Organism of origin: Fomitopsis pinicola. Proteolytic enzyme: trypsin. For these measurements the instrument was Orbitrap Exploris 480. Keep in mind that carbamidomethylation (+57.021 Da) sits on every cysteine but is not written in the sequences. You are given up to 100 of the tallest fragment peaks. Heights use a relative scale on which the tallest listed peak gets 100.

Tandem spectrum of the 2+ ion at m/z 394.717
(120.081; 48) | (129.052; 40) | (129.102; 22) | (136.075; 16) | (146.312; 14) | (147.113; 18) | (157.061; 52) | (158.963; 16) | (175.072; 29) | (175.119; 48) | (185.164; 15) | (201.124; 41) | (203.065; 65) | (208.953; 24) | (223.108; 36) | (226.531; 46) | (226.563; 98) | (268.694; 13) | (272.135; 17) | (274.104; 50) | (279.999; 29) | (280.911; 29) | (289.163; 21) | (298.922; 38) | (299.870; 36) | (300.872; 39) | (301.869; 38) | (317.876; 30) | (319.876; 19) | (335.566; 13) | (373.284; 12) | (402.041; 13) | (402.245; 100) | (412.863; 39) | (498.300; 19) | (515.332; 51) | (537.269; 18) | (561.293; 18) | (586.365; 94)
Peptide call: SDALLNR
How sure: 98%
Molecular formula: C32H57N11O12 | Bonds covered: 5 of 6
Annotation: {"a2": 175.072, "y1": 175.119, "b2": 203.065, "y2-17": 272.135, "b3": 274.104, "y2": 289.163, "y3": 402.245, "y4-17": 498.300, "y4": 515.332, "y5": 586.365}